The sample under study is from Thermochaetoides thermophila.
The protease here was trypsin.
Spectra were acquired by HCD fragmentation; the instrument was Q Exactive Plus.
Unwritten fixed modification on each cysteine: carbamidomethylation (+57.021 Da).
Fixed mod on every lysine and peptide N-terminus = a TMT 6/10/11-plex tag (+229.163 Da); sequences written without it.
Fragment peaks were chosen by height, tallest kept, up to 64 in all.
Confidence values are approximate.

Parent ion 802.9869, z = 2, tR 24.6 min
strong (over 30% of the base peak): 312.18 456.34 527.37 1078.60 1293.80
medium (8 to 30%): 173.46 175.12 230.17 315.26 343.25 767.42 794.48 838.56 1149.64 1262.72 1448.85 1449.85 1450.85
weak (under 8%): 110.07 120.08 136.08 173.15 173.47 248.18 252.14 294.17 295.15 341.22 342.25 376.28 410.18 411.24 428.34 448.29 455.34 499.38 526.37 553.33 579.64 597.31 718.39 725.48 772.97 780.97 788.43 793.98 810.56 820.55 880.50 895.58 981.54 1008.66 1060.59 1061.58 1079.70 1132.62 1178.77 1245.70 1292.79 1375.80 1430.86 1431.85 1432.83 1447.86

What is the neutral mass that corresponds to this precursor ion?
1603.959 Da = 2 × (m/z − 1.00728).

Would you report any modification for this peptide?
None.

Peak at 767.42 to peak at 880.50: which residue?
The gap amounts to 113.08; the matching residue is leucine or isoleucine (L/I) at residue mass 113.08.

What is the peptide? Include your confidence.
LLAPTIGIAVDHR
Estimated confidence: 99%

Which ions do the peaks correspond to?
312.18 -> y2 | 527.37 -> b3 | 1078.60 -> y10 | 1293.80 -> b11 | 456.34 -> b2 | 343.25 -> b1 | 230.17 -> whole tag | 1262.72 -> y12 | 1149.64 -> y11 | 175.12 -> y1 | 794.48 -> parent-NH3 2+ | 315.26 -> a1 | 767.42 -> y7 | 838.56 -> b6 | 793.98 -> parent-H2O 2+ | 1008.66 -> b8 | 895.58 -> b7 | 725.48 -> b5 | 499.38 -> a3 | 110.07 -> immonium H | 294.17 -> y2-H2O | 1430.86 -> b12 | 981.54 -> y9 | 880.50 -> y8 | 428.34 -> a2 | 1060.59 -> y10-H2O | 1178.77 -> b10 | 597.31 -> y5 | 810.56 -> a6 | 1061.58 -> y10-NH3 | 295.15 -> y2-NH3 | 1079.70 -> b9 | 820.55 -> b6-H2O | 1132.62 -> y11-NH3 | 553.33 -> internal-PTIGIA | 410.18 -> y3-NH3 | 1245.70 -> y12-NH3 | 341.22 -> internal-GIAV